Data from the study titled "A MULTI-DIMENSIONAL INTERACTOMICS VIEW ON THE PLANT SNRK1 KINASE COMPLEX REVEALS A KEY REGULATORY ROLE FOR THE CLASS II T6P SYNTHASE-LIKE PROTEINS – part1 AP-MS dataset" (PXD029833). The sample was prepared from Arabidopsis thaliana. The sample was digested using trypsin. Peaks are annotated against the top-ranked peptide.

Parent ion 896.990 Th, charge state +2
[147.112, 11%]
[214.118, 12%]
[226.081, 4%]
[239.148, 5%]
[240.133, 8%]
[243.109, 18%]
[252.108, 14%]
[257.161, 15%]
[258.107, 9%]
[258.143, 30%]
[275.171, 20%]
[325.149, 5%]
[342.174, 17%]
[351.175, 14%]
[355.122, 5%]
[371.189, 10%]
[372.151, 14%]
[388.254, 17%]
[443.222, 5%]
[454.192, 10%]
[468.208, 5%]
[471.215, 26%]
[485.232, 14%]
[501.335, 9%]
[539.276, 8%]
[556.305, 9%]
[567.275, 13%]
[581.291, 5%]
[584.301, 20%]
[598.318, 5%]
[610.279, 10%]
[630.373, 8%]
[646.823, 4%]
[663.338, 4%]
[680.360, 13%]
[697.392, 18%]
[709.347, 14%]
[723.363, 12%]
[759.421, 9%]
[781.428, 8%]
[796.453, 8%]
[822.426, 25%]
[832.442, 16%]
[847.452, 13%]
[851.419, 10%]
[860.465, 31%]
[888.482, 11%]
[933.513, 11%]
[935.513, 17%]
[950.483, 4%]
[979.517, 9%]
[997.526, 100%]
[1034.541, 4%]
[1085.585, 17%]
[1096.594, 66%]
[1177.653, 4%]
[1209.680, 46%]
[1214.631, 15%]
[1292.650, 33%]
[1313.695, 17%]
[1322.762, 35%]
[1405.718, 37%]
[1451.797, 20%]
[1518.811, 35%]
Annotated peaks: y1 = 147.11, b2 = 214.12, int(NQ) = 243.11, y2-H2O = 257.16, int(QE) = 258.11, y2-NH3 = 258.14, y2 = 275.17, b3-NH3 = 325.15, b3 = 342.17, int(QEL) = 371.19, int(NQE) = 372.15, y3 = 388.25, a4 = 443.22, b4-NH3 = 454.19, b4 = 471.22, int(NQEL) = 485.23, y4 = 501.34, a5 = 556.31, b5-NH3 = 567.28, b5 = 584.30, y5 = 630.37, b11++ = 646.82, b6-NH3 = 680.36, b6 = 697.39, y6 = 759.42, y13-H2O++ = 781.43, b7 = 796.45, y14++ = 847.45, y7 = 860.47, p-NH3++ = 888.48, b8 = 933.51, y8-H2O = 979.52, y8 = 997.53, y9 = 1096.59, y10 = 1209.68, b11 = 1292.65, y11 = 1322.76, b12 = 1405.72, y12 = 1451.80, b13 = 1518.81
Top hit: VNQELLVHTEELLQK
Match confidence: 99%
Mods: none
Molecular formula: C79H133N21O26
Calculated monoisotopic mass: 1791.9731 Da
Explained intensity: 77%
Cleavages seen: 14 of 14
Protein: Vacuolar-sorting protein BRO1 (BRO1, F4HXZ1)
Taxon: Arabidopsis thaliana
Precursor neutral mass: 1791.965 Da
Residues whose order the peaks leave open: none